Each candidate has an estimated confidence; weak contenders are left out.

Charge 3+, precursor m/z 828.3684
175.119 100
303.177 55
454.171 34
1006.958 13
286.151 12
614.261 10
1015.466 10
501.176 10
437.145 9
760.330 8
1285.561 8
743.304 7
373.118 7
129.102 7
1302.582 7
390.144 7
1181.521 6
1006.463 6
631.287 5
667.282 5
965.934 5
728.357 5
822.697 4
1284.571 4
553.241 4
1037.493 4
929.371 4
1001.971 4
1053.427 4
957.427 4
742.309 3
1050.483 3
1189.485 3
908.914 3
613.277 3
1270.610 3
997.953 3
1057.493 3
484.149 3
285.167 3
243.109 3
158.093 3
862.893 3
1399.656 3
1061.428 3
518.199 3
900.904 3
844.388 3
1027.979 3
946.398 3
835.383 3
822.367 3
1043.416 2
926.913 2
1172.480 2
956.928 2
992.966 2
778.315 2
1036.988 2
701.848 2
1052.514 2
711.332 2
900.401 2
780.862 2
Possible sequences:
  QNM[Oxidation]QLEWDQLKEQENVC[Trioxidation]QR (90%)
Elemental formula: C100H159N31O39S2
Monoisotopic mass: 2482.0853 Da
Intensity explained: 85%
Organism: Caenorhabditis elegans
Order not shown by the fragments: Q1-N2, W7-D8, E12-Q13
Ion assignments: y1 (175.12), y2 (303.18), y3 (454.17), b16-NH3 2+ (1006.96), y2-NH3 (286.15), b5-NH3 (614.26), b16 2+ (1015.47), b4-NH3 (501.18), y3-NH3 (437.15), b6 (760.33), b10-NH3 (1285.56), b6-NH3 (743.30), b3-NH3 (373.12), b10 (1302.58), b3 (390.14), y9 (1181.52), b16-H2O 2+ (1006.46), b5 (631.29), y5 (667.28), b15 2+ (965.93), p-NH3 3+ (822.70), b10-H2O (1284.57), y4 (553.24), y8 (1053.43), b15-NH3 2+ (957.43), b9 (1189.49), b14 2+ (908.91), b5-H2O (613.28), y2-H2O (285.17), b2 (243.11), y1-NH3 (158.09), b8 (1061.43), b4 (518.20), b14-NH3 2+ isotope (900.90), b13 2+ (844.39), b13-H2O 2+ (835.38), p-H2O 3+ (822.37), b8-H2O (1043.42), y14 2+ (926.91), b15-H2O 2+ (956.93), y6-H2O (778.32), b14-NH3 2+ (900.40)

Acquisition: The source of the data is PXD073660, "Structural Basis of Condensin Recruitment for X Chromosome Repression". In terms of species, the sample is from Caenorhabditis elegans. Experimental condition: treatment: BS3 cross-linking; dose: 0.5 mM BS3; extract: in-gel trypsin digest of cross-linked bands. The digest was prepared with trypsin. Acquired on Orbitrap Ascend.